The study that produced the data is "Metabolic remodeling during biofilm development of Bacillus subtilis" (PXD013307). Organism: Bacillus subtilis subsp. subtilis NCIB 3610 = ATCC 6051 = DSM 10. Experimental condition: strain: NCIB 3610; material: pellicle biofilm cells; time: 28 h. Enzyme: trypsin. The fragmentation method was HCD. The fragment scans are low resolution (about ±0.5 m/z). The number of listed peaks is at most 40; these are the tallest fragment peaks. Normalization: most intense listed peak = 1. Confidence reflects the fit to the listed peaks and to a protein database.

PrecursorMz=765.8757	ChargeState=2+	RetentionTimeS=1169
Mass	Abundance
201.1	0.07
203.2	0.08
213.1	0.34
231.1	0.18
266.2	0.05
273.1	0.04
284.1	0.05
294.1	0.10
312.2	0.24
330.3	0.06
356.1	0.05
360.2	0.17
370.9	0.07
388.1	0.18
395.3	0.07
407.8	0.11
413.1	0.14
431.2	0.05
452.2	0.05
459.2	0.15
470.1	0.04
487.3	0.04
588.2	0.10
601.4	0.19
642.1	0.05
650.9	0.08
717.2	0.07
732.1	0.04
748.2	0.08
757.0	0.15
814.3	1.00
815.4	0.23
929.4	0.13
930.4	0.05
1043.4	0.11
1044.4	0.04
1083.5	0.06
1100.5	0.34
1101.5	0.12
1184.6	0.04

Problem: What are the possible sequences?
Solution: ETVTGNDPEEVGKR
Chance of being right: 0.99

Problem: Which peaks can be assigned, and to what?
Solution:
m/z 203.2: a2
m/z 213.1: b2-H2O
m/z 231.1: b2
m/z 312.2: b3-H2O
m/z 330.3: b3
m/z 360.2: y3
m/z 407.8: y7²⁺
m/z 413.1: b4-H2O
m/z 431.2: b4
m/z 459.2: y4
m/z 470.1: b5-H2O
m/z 588.2: y5
m/z 601.4: y11²⁺
m/z 650.9: y12²⁺
m/z 757.0: p-H2O²⁺
m/z 814.3: y7
m/z 815.4: y7 M+1
m/z 929.4: y8
m/z 930.4: y8 M+1
m/z 1043.4: y9
m/z 1083.5: y10-NH3
m/z 1100.5: y10
m/z 1101.5: y10 M+1
m/z 1184.6: y11-NH3

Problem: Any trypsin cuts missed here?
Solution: 1, on the C-terminal side of K13.

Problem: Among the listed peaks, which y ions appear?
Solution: y3, y4, y5, y7, y8, y9, y10, y11 and y12.

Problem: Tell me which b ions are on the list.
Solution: b2, b3 and b4.

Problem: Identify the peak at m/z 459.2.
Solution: The peak at m/z 459.2 is y4: the last 4 residues (VGKR), charge 1+.